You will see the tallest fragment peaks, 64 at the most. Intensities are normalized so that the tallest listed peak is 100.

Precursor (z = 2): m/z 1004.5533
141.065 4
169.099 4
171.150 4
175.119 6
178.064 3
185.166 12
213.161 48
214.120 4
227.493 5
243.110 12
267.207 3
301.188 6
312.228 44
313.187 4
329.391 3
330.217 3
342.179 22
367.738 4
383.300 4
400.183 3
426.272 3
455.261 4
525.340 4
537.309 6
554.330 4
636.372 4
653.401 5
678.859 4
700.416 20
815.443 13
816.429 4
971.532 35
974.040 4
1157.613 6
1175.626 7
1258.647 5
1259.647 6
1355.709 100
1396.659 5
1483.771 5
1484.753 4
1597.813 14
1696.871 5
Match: VLVVNQPTWGVDAGAAAAIR
Estimated probability: 0.99
Other contenders: none
PTMs: none | Calculated mass: 2007.0902 Da | Precursor error: +0.9 ppm | Matched intensity: 81% | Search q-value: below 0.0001 | Source protein: Nucleoside ABC transporter ATP-binding protein (Pden_1763, A1B2W6) | Position in protein: 416-435 | Stretches of unproven order: V1-L2, G10-V11, A13-I19
Explained peaks:
m/z 175.119: y1
m/z 700.416: y8
m/z 815.443: y9
m/z 971.532: y11
m/z 1157.613: y12
m/z 1258.647: y13
m/z 1355.709: y14
m/z 1483.771: y15
m/z 1597.813: y16
m/z 1696.871: y17
m/z 213.161: b2
m/z 312.228: b3
m/z 525.340: b5
m/z 653.401: b6
m/z 636.372: b6-NH3
m/z 185.166: a2
m/z 214.120: internal VN
m/z 243.110: internal NQ
m/z 313.187: internal VVN
m/z 342.179: internal VNQ
m/z 426.272: internal LVVN
m/z 1259.647: y13 isotope

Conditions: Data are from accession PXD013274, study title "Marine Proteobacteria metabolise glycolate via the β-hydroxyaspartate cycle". The sample was prepared from Paracoccus denitrificans PD1222. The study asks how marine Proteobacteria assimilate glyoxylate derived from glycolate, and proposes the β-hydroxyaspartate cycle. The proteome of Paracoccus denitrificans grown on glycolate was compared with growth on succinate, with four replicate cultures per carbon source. Experimental condition: strain: PD1222; material: cells; time: mid-exponential phase; extract: SDS lysate, tryptic peptides (SP3). The digestion used trypsin. Note that the instrument was Q Exactive.